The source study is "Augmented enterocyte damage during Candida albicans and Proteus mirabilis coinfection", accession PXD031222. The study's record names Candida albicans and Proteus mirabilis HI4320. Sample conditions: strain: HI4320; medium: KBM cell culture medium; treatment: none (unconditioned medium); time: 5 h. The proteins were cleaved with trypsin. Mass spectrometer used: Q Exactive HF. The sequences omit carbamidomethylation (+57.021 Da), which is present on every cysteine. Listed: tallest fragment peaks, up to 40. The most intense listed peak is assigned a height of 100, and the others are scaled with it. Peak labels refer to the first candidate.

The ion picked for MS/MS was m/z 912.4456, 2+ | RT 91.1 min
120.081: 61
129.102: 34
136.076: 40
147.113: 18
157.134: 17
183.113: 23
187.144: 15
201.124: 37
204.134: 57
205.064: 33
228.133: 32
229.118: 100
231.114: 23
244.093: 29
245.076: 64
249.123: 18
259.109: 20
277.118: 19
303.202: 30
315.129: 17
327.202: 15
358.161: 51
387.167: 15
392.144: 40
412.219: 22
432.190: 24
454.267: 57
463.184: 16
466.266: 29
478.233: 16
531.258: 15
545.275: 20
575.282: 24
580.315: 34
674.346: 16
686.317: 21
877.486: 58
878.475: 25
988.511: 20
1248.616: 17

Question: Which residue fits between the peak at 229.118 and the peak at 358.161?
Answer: Between the peaks lies a gap of 129.043, matching glutamate (E), for which the residue mass is 129.043.

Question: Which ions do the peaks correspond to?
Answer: Imm-F at 120.081, y1-H2O at 129.102, Imm-Y at 136.076, y1 at 147.113, a2 at 201.124, y2 at 204.134, internal LN at 228.133, b2 at 229.118, internal DQ at 244.093, internal DE at 245.076, internal EF-CO at 249.123, internal EF-H2O at 259.109, internal EF at 277.118, y3 at 303.202, internal ADQ at 315.129, b3 at 358.161, internal DEF at 392.144, internal PSLN at 412.219, internal DEFA at 463.184, y4 at 466.266, internal SLNY at 478.233, internal PSLNY at 575.282, internal PSLNYV at 674.346, b7-H2O at 686.317, y8 at 877.486, y9-NH3 at 988.511, y12 at 1248.616

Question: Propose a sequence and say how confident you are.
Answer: LDEFAGADQPSLNYVGK [99%]

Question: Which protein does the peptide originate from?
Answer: Protease IV (Signal peptide peptidase) (sppA, B4EXT2, Proteus mirabilis), residues 119 to 135.

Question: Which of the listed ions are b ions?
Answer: b2 and b3.

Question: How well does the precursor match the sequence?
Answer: Calc. m/z 912.4441, error +1.6 ppm.

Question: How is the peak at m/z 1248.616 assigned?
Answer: The signal at m/z 1248.616 is annotated y12: the last 12 residues (GADQPSLNYVGK), charge 1+.